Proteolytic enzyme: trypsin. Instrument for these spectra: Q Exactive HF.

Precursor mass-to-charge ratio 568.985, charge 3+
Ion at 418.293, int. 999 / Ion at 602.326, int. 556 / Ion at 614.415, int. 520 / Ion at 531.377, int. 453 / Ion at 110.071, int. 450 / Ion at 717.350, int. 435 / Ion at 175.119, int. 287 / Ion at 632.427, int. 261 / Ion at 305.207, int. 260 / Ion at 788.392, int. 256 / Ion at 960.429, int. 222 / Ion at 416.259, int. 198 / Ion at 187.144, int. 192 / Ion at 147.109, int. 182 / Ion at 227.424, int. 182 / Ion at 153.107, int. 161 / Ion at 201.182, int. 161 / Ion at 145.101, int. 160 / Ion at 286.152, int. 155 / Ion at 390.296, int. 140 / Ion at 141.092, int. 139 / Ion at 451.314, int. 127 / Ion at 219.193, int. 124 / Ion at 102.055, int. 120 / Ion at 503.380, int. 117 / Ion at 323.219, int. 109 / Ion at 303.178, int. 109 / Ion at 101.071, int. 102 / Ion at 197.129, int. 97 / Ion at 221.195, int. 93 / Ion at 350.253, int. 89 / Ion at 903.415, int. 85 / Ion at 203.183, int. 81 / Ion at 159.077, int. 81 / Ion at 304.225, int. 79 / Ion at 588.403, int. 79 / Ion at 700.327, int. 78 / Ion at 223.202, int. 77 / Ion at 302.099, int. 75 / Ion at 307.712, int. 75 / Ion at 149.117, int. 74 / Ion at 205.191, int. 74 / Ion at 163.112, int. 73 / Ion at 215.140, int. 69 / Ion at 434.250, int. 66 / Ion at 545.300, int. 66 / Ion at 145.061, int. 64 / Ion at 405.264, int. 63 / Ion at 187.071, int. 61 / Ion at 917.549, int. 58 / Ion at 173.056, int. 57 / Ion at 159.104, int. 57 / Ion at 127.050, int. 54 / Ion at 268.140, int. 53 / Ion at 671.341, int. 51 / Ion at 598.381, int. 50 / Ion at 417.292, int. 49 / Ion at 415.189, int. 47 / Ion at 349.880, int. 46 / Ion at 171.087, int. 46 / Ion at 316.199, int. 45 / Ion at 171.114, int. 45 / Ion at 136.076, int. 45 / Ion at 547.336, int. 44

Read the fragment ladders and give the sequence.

From precursor m/z 568.985 and charge 3+, the neutral mass comes to 1703.933 Da.

y ladder as read from the C-terminus, with water plus a proton (19.018) as the base:
y1 175.119: +156.101 = R
y2 303.178: +128.059 = Q
y3 416.259: +113.081 = L/I
y4 545.300: +129.041 = E
y5 602.326: +57.026 = G
y6 717.350: +115.024 = maybe D
y7 788.392: +71.042 = A
y8 903.415: +115.023 = D
y9 960.429: +57.014 = G
Mass difference, last y ion to MH+: 744.51 = a stretch of undetermined residues

The b ions, taken from the N-terminus, build up from a proton (1.007):
b1 418.293: +417.286 = L/I with the terminal +304.21
b2 531.377: +113.084 = L/I
b3 632.427: +101.050 = T
b? 917.549: +285.122 = a stretch of undetermined residues

From b 632.427, y 960.429 and the neutral mass: 113.09 = L/I

From these steps alone: (+304.21)-LLTLGDA[gap 115.024]GELQR. Each L may be isoleucine.

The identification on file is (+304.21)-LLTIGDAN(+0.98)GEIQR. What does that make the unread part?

115.024 = N(+0.98) (calculated 115.027)
The whole peptide comes to 1703.936 Da, against 1703.933 measured.

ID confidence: 0.99
Marked peaks: 175.119 = y1; 303.178 = y2; 416.259 = y3; 545.300 = y4; 602.326 = y5; 717.350 = y6; 788.392 = y7; 903.415 = y8; 960.429 = y9; 418.293 = b1; 531.377 = b2; 632.427 = b3; 917.549 = b6; 286.152 = y2-NH3; 700.327 = y6-NH3; 614.415 = b3-H2O; 390.296 = a1; 503.380 = a2; 145.061 = int(GD-CO); 159.077 = int(DA-CO); 173.056 = int(GD); 187.071 = int(DA); 187.144 = int(LT-CO); 197.129 = int(LT-H2O); 215.140 = int(LT); 302.099 = int(DAN(+0.98)); 101.071 = immonium Q; 102.055 = immonium E